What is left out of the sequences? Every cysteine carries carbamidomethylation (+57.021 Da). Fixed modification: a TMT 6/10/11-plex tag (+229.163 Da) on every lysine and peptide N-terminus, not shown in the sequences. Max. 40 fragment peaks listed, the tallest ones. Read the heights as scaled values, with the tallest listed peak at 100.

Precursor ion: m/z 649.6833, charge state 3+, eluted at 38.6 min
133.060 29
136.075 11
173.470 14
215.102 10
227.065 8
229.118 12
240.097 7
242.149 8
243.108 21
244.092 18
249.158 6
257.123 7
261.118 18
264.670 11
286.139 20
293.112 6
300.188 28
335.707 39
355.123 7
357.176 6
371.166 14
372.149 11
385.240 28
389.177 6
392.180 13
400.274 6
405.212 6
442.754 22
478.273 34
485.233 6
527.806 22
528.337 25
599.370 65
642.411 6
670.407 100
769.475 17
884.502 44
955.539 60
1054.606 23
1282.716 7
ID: GIQAAVDAVVEYLQQN (near certain, 99%)
Modifications: only the fixed ones | Chemical formula: C83[13C]4H140N21[15N]O28 | Theoretical neutral mass: 1946.0312 Da | Precursor error: -1.6 ppm | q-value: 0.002 | Taxon: Chaetomium thermophilum
Explained peaks:
670.407 → b5
599.370 → b4
955.539 → b8
884.502 → b7
133.060 → y1
528.337 → b3
1054.606 → b9
243.108 → y2-18
286.139 → internal AVD
244.092 → y2-17
261.118 → y2
769.475 → b6
371.166 → y3-18
392.180 → internal VEY
229.118 → internal VE
136.075 → imm. Y
372.149 → y3-17
215.102 → internal VD
242.149 → internal IQ
1282.716 → b11
257.123 → internal QQ
405.212 → internal YLQ
293.112 → internal EY
389.177 → y3
400.274 → b2
485.233 → y4-17
357.176 → internal AAVD
642.411 → a5

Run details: The sample material stems from Thermochaetoides thermophila. Conditions of this sample: strain: CGMCC 3.17990; material: mycelium; medium: CCM medium; time: 3 days growth; temperature: 30, 50 and 55 °C mixed in one TMT set; fraction: 12. The protein sample was treated with trypsin for digestion. The peptide ions were fragmented by HCD; the mass spectrometer was Q Exactive Plus.